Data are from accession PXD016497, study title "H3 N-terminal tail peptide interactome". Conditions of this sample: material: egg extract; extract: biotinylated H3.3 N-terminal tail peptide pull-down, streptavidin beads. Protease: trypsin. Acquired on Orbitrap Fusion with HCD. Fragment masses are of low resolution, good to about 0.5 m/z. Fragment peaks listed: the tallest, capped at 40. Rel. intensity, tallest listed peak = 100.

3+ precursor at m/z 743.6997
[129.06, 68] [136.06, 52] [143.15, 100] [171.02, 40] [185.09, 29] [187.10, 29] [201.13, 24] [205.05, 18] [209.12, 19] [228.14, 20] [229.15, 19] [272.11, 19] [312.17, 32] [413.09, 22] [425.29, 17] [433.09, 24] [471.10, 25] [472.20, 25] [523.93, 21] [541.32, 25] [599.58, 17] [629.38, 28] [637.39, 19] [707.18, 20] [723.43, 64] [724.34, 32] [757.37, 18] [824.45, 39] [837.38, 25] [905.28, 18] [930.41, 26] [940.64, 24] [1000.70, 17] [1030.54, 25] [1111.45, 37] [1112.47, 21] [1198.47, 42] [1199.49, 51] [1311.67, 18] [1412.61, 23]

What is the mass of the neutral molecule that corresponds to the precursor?
2228.077 Da = 3 × (m/z − 1.00728).

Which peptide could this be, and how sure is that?
AVTCIDLTTLSGDDTPSNIHR
Est. probability: 99%

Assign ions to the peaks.
312.17 -> y2, 425.29 -> y3, 723.43 -> y6, 824.45 -> y7, 1111.45 -> y10, 1198.47 -> y11, 599.58 -> y11 2+, 1311.67 -> y12, 1412.61 -> y13, 707.18 -> y13 2+, 757.37 -> y14 2+, 171.02 -> b2, 272.11 -> b3, 143.15 -> a2, 837.38 -> b17-H2O 2+ or b17-NH3 2+, 724.34 -> y6 isotope, 1112.47 -> y10 isotope

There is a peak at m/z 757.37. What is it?
m/z 757.37 is labelled y14 2+, which refers to the last 14 residues (TTLSGDDTPSNIHR), charge 2+.

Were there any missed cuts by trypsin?
The peptide contains none.

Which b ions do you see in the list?
b2 and b3.